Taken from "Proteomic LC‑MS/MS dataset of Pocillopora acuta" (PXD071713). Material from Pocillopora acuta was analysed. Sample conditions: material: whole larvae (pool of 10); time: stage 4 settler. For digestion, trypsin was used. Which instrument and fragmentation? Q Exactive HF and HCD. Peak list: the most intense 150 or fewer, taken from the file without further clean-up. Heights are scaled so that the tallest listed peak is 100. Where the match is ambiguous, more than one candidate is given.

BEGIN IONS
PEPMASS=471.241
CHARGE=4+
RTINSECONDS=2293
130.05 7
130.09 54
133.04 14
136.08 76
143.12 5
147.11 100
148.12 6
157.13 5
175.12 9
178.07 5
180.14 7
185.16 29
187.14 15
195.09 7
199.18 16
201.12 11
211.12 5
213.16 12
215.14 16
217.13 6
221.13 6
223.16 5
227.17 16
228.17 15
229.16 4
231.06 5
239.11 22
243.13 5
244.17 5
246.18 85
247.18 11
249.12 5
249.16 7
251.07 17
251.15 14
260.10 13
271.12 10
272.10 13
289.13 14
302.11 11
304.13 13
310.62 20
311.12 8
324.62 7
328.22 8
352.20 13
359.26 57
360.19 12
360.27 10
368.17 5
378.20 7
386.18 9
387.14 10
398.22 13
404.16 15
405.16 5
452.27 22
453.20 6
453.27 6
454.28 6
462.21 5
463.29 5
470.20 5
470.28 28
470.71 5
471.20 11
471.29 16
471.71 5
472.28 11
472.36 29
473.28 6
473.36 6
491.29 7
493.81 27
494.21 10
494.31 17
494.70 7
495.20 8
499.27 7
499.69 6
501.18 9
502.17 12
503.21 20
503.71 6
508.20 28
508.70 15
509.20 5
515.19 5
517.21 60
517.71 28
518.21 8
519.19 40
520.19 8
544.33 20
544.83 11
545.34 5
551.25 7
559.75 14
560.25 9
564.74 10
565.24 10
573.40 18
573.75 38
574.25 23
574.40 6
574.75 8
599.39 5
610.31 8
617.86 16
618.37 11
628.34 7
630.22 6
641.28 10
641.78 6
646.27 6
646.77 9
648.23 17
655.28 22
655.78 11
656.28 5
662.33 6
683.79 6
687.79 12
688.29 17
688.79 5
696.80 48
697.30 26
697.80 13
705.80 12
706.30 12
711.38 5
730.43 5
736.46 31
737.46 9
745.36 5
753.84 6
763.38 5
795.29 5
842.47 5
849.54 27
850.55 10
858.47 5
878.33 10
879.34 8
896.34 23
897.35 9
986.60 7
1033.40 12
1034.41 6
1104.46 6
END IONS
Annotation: 130.09 [y1-NH3+], 133.04 [a1+], 136.08 [imm Y], 147.11 [y1+], 148.12 [y1+ iso1], 180.14 [y3++], 185.16 [internal IV-CO], 187.14 [internal TL-CO], 199.18 [internal LI-CO], 211.12 [internal TH-CO], 213.16 [internal IV], 215.14 [internal TL], 221.13 [internal FT-CO], 223.16 [internal HL-CO], 227.17 [internal LI], 228.17 [y2-H2O+], 229.16 [y2-NH3+], 231.06 [internal DD], 239.11 [internal TH], 246.18 [y2+], 247.18 [y2+ iso1], 249.12 [internal FT], 251.15 [internal HL], 260.10 [b4++], 271.12 [b2-H2O+], 272.10 [b2-NH3+], 289.13 [b2+], 324.62 [b5++], 328.22 [internal TLI], 352.20 [internal THL], 359.26 [y3+], 360.19 [internal LYT-H2O], 360.27 [y3+ iso1], 368.17 [internal FTH-H2O], 378.20 [internal LYT], 386.18 [internal FTH], 404.16 [b3+], 405.16 [b3+ iso1], 491.29 [internal LYTL], 493.81 [y8++], 494.31 [y8++ iso1], 499.27 [internal FTHL], 501.18 [b4-H2O+], 502.17 [b4-NH3+], 508.20 [b8-H2O++], 508.70 [b8-H2O++ iso1], 509.20 [b8-H2O++ iso2], 517.21 [b8++], 517.71 [b8++ iso1], 518.21 [b8++ iso2], 519.19 [b4+], 520.19 [b4+ iso1], 544.33 [y9++], 544.83 [y9++ iso1], 545.34 [y9++ iso2], 564.74 [b9-H2O++], 565.24 [b9-NH3++], 573.40 [y5+], 573.75 [b9++], 574.25 [b9++ iso1], 574.40 [y5+ iso1], 574.75 [b9++ iso2], 617.86 [y10++], 618.37 [y10++ iso1], 630.22 [b5-H2O+], 646.27 [b10-H2O++], 646.77 [b10-NH3++], 648.23 [b5+], 655.28 [b10++], 655.78 [b10++ iso1], 656.28 [b10++ iso2], 696.80 [b11-H2O++], 697.30 [b11-H2O++ iso1], 697.80 [b11-H2O++ iso2], 705.80 [b11++], 706.30 [b11++ iso1], 736.46 [y6+], 737.46 [y6+ iso1], 753.84 [b12-NH3++], 795.29 [b6+], 849.54 [y7+], 850.55 [y7+ iso1], 878.33 [b7-H2O+], 879.34 [b7-H2O+ iso1], 896.34 [b7+], 897.35 [b7+ iso1], 986.60 [y8+], 1033.40 [b8+], 1034.41 [b8+ iso1]
Top candidate: C[+57.0215]KDDEFTHLYTLIVK
Confidence: 0.99
PTMs: carbamidomethylation on C1
Intensity explained: 74%
Precursor neutral mass: 1880.935 Da